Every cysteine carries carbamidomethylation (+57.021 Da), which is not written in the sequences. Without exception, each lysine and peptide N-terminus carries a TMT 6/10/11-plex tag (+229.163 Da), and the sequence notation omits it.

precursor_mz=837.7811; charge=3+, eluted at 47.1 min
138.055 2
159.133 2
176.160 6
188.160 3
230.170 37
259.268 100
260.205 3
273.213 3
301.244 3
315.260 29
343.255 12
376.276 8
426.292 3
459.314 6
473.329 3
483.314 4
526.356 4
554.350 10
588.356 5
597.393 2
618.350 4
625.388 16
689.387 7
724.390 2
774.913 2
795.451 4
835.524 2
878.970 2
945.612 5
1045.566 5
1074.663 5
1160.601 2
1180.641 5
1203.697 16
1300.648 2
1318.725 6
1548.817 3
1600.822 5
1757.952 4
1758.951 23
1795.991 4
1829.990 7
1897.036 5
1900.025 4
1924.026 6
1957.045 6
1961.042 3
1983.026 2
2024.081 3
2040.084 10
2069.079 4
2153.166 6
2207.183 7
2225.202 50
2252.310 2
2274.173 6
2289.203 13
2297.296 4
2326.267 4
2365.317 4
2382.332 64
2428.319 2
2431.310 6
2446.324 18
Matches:
1) IM[Oxidation]GAAPITEDEEKEM[Oxidation]K	90%
Modifications: oxidation on M2 and oxidation on M15; Molecular formula: C99[13C]12H186N21[15N]3O36S2; Error: -0.1 ppm; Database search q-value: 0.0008; Protein: Chorismate synthase (aroC, P31104); Location: 87-102; Organism: Bacillus subtilis; Observed mass: 2510.321 Da
Fragment annotation: intact tag 230.170; a1 315.260; b1 343.255; y1 376.276; b2-CH4SO 426.292; y2-CH4SO 459.314; b3-CH4SO 483.314; b4-CH4SO 554.350; y3-CH4SO 588.356; b4 618.350; b5-CH4SO 625.388; b5 689.387; b7-CH4SO 835.524; y4-CH4SO 945.612; y5-CH4SO 1074.663; b10-CH4SO 1180.641; y6-CH4SO 1203.697; y7-CH4SO 1318.725; y9-CH4SO 1548.817; y11-CH4SO 1758.951; b13-CH4SO 1795.991; y12-CH4SO 1829.990

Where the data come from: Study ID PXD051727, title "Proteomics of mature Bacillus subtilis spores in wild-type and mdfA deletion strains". The analysed material came from Bacillus subtilis PY79. Recorded for this sample: strain: PY79; material: mature spores; extract: high pH reversed-phase peptide fraction; fraction: 2. Digestion: trypsin. Instrument: Orbitrap Fusion.